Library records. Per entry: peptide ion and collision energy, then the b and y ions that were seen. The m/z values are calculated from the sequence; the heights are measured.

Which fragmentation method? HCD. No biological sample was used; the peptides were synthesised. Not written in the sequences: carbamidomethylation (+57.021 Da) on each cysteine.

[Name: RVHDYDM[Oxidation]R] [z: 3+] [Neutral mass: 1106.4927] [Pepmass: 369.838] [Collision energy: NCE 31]
Ion m/z|INTENSITY|annotation
175.12|629|y1
197.12|1000|b3^2+
254.63|844|b4^2+
256.18|433|b2
300.63|15|y4^2+
322.15|599|y2
336.17|207|b5^2+
358.14|29|y5^2+
393.24|510|b3
393.68|321|b6^2+
426.67|115|y6^2+
437.18|191|y3
476.20|113|y7^2+
508.26|705|b4
600.24|147|y4
671.33|8|b5
715.27|111|y5
END

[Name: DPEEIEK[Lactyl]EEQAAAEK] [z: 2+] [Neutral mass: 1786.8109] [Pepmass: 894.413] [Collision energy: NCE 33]
Ion m/z|INTENSITY|annotation
147.11|478|y1
213.09|288|b2
276.16|162|y2
342.13|603|b3
347.19|272|y3
418.23|190|y4
471.17|1000|b4
489.27|216|y5
584.26|250|b5
617.33|121|y6
713.30|144|b6
746.37|264|y7
875.41|131|y8
1075.53|302|y9
1204.57|773|y10
1317.65|382|y11
1446.70|189|y12
END

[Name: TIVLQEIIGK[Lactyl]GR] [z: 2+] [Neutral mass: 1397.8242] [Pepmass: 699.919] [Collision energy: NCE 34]
Ion m/z|INTENSITY|annotation
175.12|206|y1
215.14|44|b2
232.14|13|y2
314.21|602|b3
427.29|112|b4
486.78|62|y8^2+
543.32|53|y9^2+
602.36|13|y5
972.55|1000|y8
1085.63|666|y9
END

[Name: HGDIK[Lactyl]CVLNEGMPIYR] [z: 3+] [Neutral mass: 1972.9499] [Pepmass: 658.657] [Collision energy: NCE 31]
Ion m/z|INTENSITY|annotation
175.12|264|y1
195.09|39|b2
212.10|17|b4^2+
274.66|256|y4^2+
310.11|118|b3
312.16|356|b5^2+
338.18|98|y2
340.18|17|y5^2+
423.20|168|b4
441.71|19|b7^2+
451.27|60|y3
490.24|3|y8^2+
548.32|1000|y4
619.80|2|b10^2+
623.31|497|b5
648.31|128|b11^2+
679.36|137|y5
713.83|1|b12^2+
736.38|704|y6
818.89|5|b14^2+
832.93|4|y13^2+
865.42|327|y7
979.47|575|y8
995.50|1|b8
1092.55|169|y9
1109.54|4|b9
1191.62|22|y10
END

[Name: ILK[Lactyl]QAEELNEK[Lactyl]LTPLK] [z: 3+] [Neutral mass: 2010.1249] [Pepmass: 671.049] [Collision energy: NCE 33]
Ion m/z|INTENSITY|annotation
147.11|883|y1
227.18|147|b2
260.20|178|y2
357.25|1000|y3
427.29|390|b3
458.30|623|y4
555.35|121|b4
571.38|313|y5
626.39|156|b5
755.43|181|b6
771.50|264|y6
884.47|220|b7
900.54|263|y7
997.56|146|b8
1014.58|403|y8
1111.60|146|b9
1240.64|120|b10
END

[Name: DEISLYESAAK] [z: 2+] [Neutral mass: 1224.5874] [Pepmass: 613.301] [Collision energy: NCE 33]
Ion m/z|INTENSITY|annotation
147.11|174|y1
218.15|101|y2
245.08|1000|b2
289.19|86|y3
358.16|96|b3
376.22|234|y4
445.19|39|b4
505.26|139|y5
668.33|420|y6
781.41|248|y7
868.44|875|y8
981.53|188|y9
END

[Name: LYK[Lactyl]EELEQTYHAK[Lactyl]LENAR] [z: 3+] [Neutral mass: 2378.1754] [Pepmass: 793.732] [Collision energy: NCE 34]
Ion m/z|INTENSITY|annotation
175.12|1000|y1
246.16|97|y2
277.15|252|b2
360.20|200|y3
477.27|205|b3
489.24|146|y4
489.24|146|b7^2+
505.77|85|y8^2+
602.33|150|y5
766.38|283|y12^2+
802.44|249|y6
873.48|457|y7
887.44|168|y14^2+
951.96|343|y15^2+
1010.54|490|y8
1052.02|173|y16^2+
1173.60|331|y9
1274.65|403|y10
1402.71|132|y11
1531.75|144|y12
END

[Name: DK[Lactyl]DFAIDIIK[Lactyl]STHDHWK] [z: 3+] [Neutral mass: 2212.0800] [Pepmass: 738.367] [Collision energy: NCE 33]
Ion m/z|INTENSITY|annotation
147.11|176|y1
316.15|740|b2
333.19|332|y2
431.18|913|b3
455.71|37|y7^2+
470.25|350|y3
555.77|149|y8^2+
578.25|131|b4
585.28|170|y4
612.31|158|y9^2+
649.28|175|b5
652.34|37|b10^2+
668.85|204|y10^2+
722.34|235|y5
726.37|273|y11^2+
762.37|88|b6
782.91|336|y12^2+
818.43|360|y13^2+
823.38|272|y6
877.39|68|b7
891.96|292|y14^2+
910.42|854|y7
940.95|88|b15^2+
949.48|473|y15^2+
1110.53|1000|y8
1223.62|682|y9
1336.70|250|y10
1451.73|507|y11
1564.81|89|y12
END

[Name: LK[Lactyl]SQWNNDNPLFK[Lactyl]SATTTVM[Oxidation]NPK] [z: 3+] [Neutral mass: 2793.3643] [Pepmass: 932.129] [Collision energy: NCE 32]
Ion m/z|INTENSITY|annotation
147.11|247|y1
201.12|79|b3^2+
244.17|329|y2
314.21|672|b2
358.21|1000|y3
401.24|76|b3
454.23|25|y8^2+
505.24|626|y4
529.30|474|b4
529.75|70|b8^2+
533.27|101|y10^2+
586.77|544|b9^2+
604.31|484|y5
633.32|196|y11^2+
635.30|365|b10^2+
705.36|560|y6
706.86|80|y12^2+
715.38|592|b5
806.41|698|y7
829.42|180|b6
907.46|811|y8
908.95|20|b14^2+
926.46|78|y16^2+
943.46|280|b7
978.49|352|y9
1058.49|213|b8
1065.52|932|y10
1172.53|470|b9
1265.64|307|y11
1269.59|53|b10
1382.67|171|b11
1412.71|224|y12
1529.74|143|b12
1622.85|78|y14
END

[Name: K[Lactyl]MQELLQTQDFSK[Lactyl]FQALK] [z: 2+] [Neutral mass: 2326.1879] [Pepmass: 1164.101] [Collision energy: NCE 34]
Ion m/z|INTENSITY|annotation
147.11|328|y1
260.20|253|y2
331.23|464|y3
332.16|929|b2
459.29|435|y4
460.22|1000|b3
589.27|771|b4
606.36|770|y5
702.35|388|b5
806.48|274|y6
815.43|208|b6
893.51|411|y7
998.99|114|b15^2+
1040.58|525|y8
1155.60|453|y9
1283.66|429|y10
1384.71|939|y11
1512.77|570|y12
1625.85|546|y13
1738.94|230|y14
1867.98|103|y15
END

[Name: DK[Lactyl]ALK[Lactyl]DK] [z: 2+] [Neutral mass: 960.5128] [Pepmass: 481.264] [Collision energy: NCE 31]
Ion m/z|INTENSITY|annotation
147.11|505|y1
262.14|183|y2
316.15|519|b2
387.19|234|b3
408.21|28|b6^2+
423.75|129|y6^2+
462.26|258|y3
500.27|75|b4
575.34|280|y4
646.38|1000|y5
700.39|16|b5
815.41|2|b6
846.49|25|y6
END

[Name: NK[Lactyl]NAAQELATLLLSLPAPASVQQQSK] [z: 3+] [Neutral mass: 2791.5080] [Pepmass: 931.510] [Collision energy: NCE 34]
Ion m/z|INTENSITY|annotation
147.11|34|y1
234.14|25|y2
286.15|13|b5^2+
315.17|126|b2
362.20|19|y3
414.70|134|b7^2+
429.21|33|b3
471.24|188|b8^2+
486.76|130|y9^2+
490.26|48|y4
500.25|50|b4
506.76|137|b9^2+
557.28|174|b10^2+
570.80|34|y11^2+
571.28|49|b5
613.82|38|b11^2+
618.32|112|y5
670.36|26|b12^2+
670.86|32|y13^2+
699.34|66|b6
717.39|52|y6
804.42|95|y7
828.38|242|b7
875.46|44|y8
941.47|89|b8
972.51|401|y9
1012.51|74|b9
1043.55|64|y10
1113.55|67|b10
1140.60|1000|y11
1226.64|39|b11
1239.68|39|y24^2+
1253.68|50|y12
1339.72|18|b12
1339.74|18|y25^2+
1340.72|74|y13
END